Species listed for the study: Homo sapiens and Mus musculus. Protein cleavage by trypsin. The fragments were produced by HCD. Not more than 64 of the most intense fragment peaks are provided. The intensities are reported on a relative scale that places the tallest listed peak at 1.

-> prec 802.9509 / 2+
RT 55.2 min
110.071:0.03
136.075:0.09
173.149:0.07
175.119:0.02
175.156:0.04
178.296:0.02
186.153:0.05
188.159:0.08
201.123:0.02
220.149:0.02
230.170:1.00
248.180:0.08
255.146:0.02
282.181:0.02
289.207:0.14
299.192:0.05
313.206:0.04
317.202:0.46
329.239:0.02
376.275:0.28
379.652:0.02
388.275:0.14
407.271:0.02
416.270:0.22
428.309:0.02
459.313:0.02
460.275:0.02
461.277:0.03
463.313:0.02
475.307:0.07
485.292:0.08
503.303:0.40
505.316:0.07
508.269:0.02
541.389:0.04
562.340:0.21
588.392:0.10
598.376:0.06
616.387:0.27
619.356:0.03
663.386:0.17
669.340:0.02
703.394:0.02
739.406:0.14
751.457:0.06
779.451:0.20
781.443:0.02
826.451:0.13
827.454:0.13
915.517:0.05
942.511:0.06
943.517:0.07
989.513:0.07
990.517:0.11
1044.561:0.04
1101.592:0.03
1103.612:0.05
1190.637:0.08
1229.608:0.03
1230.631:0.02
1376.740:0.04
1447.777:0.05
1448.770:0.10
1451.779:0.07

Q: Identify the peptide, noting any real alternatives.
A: (tmt)-SVSLYYTGEK(tmt)
Certainty: 99%

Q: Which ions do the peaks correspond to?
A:
y1: 376.275
y2: 505.316
y3: 562.340
y4: 663.386
y5: 826.451
y6: 989.513
b1: 317.202
b2: 416.270
b3: 503.303
b4: 616.387
b5: 779.451
b6: 942.511
b3-18: 485.292
b4-18: 598.376
a1: 289.207
a2: 388.275
a3: 475.307
a4: 588.392
a5: 751.457
internal SL: 201.123
immonium Y: 136.075
whole tag: 230.170
y5 isotope: 827.454

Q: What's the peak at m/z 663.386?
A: The peak at m/z 663.386 is assigned to y4, which represents the last 4 residues (TGEK), charge 1+.

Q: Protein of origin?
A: Nucleolin (Ncl, P09405, Mus musculus), residues 460 to 469.